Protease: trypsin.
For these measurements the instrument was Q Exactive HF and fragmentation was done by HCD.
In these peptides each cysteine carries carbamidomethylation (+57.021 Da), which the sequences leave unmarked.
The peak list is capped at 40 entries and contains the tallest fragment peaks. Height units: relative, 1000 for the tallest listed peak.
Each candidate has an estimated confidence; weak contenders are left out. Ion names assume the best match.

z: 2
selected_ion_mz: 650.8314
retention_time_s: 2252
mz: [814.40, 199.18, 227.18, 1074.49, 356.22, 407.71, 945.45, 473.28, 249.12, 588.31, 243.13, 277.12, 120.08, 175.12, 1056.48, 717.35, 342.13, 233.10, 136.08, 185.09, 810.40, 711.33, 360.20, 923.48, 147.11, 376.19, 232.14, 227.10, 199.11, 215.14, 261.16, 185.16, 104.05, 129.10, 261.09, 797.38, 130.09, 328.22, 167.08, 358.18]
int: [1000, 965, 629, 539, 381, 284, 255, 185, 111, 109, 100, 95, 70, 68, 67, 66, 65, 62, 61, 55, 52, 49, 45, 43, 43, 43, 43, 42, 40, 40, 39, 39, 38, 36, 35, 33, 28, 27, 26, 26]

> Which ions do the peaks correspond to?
{"y1": 175.12, "y2": 232.14, "y3": 360.20, "y4": 473.28, "y5": 588.31, "y6": 717.35, "y7": 814.40, "y7^2+": 407.71, "y8": 945.45, "y9": 1074.49, "b2": 227.18, "b3": 356.22, "y7-NH3": 797.38, "y9-H2O": 1056.48, "a2": 199.18, "a3": 328.22, "internal PE-CO": 199.11, "internal IE-CO": 215.14, "internal PE": 227.10, "internal EM-CO": 233.10, "internal IE": 243.13, "internal EM": 261.09, "internal PED": 342.13, "imm M": 104.05}

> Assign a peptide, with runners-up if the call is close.
* LIEMPEDLQGR	very high

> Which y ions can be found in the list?
y1, y2, y3, y4, y5, y6, y7, y8 and y9.

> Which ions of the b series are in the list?
b2 and b3.

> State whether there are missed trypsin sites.
No site was missed.

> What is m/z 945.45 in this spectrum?
Assignment for m/z 945.45: y8, i.e. the last 8 residues (MPEDLQGR), charge 1+.